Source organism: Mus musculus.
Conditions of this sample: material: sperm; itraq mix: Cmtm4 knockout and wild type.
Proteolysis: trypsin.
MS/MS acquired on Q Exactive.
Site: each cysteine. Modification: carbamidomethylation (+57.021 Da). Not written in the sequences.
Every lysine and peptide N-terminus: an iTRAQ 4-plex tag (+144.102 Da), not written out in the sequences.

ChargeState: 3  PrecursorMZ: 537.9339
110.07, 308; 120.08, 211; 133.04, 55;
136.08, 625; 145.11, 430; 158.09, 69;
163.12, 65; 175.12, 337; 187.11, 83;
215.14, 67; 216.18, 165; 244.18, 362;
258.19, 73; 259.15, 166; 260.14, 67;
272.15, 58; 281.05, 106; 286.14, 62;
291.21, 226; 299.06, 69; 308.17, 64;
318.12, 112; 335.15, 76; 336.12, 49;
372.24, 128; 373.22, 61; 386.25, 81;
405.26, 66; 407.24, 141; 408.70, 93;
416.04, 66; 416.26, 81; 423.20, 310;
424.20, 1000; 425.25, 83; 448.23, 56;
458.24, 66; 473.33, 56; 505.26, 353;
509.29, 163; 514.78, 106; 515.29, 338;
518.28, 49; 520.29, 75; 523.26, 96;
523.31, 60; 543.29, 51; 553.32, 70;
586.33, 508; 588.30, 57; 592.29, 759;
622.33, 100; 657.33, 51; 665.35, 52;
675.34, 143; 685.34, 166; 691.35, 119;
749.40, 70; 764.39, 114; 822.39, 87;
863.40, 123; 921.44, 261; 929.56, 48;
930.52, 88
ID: IQEAYGDVSGLCR
Probability: 0.99
Mods: only the fixed ones
Theoretical neutral mass: 1610.7844 Da
Error: -2.8 ppm
Share of listed intensity explained: 47%
Bonds covered: 11 of 12
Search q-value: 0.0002
From protein: Calcium-transporting ATPase (Atp2b3, Q0VF55)
Organism: Mus musculus
Residues whose order the peaks leave open: G6-D7
Peak labels:
imm(C(cam)): 133.04
imm(Y): 136.08
intact tag: 145.11
y1-NH3+: 158.09
y1+: 175.12
int VS: 187.11
b1+: 258.19
y2-NH3+: 318.12
y2+: 335.15
int YGD: 336.12
b2+: 386.25
y8-H2O++: 423.20
y3+: 448.23
y4+: 505.26
b3+: 515.29
b4+: 586.33
y5+: 592.29
y6+: 691.35
b5+: 749.40
y8+: 863.40
b7+: 921.44